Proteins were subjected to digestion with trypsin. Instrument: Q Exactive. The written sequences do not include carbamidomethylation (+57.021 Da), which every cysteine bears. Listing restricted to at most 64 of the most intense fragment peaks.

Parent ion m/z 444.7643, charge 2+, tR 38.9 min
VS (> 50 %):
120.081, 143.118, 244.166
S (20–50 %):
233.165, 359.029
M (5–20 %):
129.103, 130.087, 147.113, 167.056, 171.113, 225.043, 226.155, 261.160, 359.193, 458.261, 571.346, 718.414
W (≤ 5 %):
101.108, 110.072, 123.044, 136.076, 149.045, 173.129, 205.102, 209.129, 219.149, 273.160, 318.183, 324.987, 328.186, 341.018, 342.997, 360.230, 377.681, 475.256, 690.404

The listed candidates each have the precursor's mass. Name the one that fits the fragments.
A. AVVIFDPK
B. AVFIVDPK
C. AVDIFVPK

Choose B, AVFIVDPK.

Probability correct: 99%
Matched peaks: 147.113 y1, 244.166 y2, 359.193 y3, 458.261 y4, 571.346 y5, 718.414 y6, 171.113 b2, 318.183 b3, 129.103 y1-H2O, 130.087 y1-NH3, 226.155 y2-H2O, 143.118 a2, 233.165 int(FI-CO), 261.160 int(FI), 328.186 int(IVD), 360.230 int(VFI), 475.256 int(FIVD), 101.108 immonium K, 120.081 immonium F